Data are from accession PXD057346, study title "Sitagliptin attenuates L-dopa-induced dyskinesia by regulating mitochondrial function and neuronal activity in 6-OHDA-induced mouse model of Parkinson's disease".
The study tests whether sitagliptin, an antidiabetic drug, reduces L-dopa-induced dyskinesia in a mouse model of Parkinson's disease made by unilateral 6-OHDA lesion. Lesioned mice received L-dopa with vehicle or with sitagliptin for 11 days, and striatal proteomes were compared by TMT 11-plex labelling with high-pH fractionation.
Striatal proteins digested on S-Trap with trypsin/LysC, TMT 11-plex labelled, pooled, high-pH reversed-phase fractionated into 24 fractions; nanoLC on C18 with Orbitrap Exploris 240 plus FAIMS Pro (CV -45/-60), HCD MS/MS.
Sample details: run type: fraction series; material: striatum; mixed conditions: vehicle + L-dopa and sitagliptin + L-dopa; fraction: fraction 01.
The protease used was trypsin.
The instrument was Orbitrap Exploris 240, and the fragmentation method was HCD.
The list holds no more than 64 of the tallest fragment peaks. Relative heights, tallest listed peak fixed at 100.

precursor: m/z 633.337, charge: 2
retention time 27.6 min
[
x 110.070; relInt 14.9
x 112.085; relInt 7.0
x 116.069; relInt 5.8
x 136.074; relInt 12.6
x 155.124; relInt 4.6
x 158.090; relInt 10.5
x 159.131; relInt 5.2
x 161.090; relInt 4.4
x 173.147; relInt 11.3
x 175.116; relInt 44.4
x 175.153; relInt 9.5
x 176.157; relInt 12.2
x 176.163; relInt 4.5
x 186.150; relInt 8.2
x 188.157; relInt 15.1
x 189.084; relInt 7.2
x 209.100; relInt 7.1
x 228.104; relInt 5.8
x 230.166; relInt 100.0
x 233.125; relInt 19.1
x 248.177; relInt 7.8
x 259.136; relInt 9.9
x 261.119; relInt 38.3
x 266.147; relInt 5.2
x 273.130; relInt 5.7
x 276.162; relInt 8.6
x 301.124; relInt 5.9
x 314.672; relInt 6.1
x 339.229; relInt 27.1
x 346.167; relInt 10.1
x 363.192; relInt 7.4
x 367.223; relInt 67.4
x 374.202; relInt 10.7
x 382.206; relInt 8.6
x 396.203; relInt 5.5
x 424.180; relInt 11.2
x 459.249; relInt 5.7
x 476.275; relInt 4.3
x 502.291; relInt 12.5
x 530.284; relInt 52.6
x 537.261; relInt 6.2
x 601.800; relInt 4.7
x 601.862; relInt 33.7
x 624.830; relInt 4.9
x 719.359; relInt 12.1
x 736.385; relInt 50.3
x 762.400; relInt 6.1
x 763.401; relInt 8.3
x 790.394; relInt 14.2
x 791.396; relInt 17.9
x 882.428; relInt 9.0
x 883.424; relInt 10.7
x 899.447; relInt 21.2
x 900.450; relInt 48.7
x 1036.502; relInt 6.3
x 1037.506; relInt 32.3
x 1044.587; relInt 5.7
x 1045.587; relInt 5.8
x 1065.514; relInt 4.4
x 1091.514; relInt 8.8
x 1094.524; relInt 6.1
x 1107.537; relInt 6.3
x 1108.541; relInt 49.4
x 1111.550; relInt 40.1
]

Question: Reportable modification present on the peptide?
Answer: Yes, this peptide carries a TMT 6/10/11-plex tag on the N-terminus.

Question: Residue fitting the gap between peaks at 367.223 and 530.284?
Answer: They sit 163.061 apart, and that matches tyrosine (Y) (residue mass 163.063).

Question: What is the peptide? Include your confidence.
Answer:
1) (tmt)-HYPYISTR [very high, 99%]

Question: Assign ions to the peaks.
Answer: imm(H) = 110.070 | imm(R-17) = 112.085 | imm(Y) = 136.074 | y1-17 = 158.090 | y1 = 175.116 | whole tag = 230.166 | y2-17 = 259.136 | y2 = 276.162 | a1 = 339.229 | y3-17 = 346.167 | y3 = 363.192 | b1 = 367.223 | int PYI = 374.202 | int YPY = 424.180 | y4-17 = 459.249 | y4 = 476.275 | a2 = 502.291 | b2 = 530.284 | int YPYI = 537.261 | y6-17 = 719.359 | y6 = 736.385 | a4 = 762.400 | b4 = 790.394 | y7-17 = 882.428 | y7 = 899.447

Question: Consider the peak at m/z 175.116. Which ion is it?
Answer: The peak at m/z 175.116 is assigned to y1, which represents the last residue (R), charge 1+.

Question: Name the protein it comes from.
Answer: Syntaxin-binding protein 1 (Stxbp1, O08599), residues 498 to 505.

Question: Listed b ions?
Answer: b1, b2 and b4.